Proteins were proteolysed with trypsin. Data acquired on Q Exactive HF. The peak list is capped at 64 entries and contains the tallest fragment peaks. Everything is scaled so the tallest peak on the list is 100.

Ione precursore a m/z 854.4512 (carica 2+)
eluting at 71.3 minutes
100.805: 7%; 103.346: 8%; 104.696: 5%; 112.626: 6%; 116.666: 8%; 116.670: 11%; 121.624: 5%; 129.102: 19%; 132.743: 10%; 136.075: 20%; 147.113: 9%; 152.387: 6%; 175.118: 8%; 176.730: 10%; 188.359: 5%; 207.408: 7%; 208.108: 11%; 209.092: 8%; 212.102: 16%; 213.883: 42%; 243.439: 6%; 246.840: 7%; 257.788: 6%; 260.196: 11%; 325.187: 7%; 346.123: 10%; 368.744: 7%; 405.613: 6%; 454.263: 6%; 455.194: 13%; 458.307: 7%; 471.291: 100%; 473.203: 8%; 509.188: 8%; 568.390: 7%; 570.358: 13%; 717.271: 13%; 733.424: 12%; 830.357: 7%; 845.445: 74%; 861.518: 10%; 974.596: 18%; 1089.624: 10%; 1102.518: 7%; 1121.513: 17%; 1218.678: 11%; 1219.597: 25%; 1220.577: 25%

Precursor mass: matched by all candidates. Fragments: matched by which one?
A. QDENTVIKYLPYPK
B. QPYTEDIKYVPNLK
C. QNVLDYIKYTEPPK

B, sequence QPYTEDIKYVPNLK.

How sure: very high
Peak annotations:
y4	471.291
precursor-H2O(2+)	845.445
b10-H2O	1219.597
b10-NH3	1220.577
Y immonium	136.075
y1-H2O	129.102
y8	974.596
b9-NH3	1121.513
PN internal	212.102
y5	570.358
b6-NH3	717.271
y6	733.424
b2-H2O	208.108
y2	260.196
y10	1218.678
y7	861.518
y9	1089.624
TED internal	346.123
y1	147.113
b4-NH3	473.203
b2-NH3	209.092
YTED internal	509.188
PNL internal	325.187
b7-NH3	830.357
y4-NH3	454.263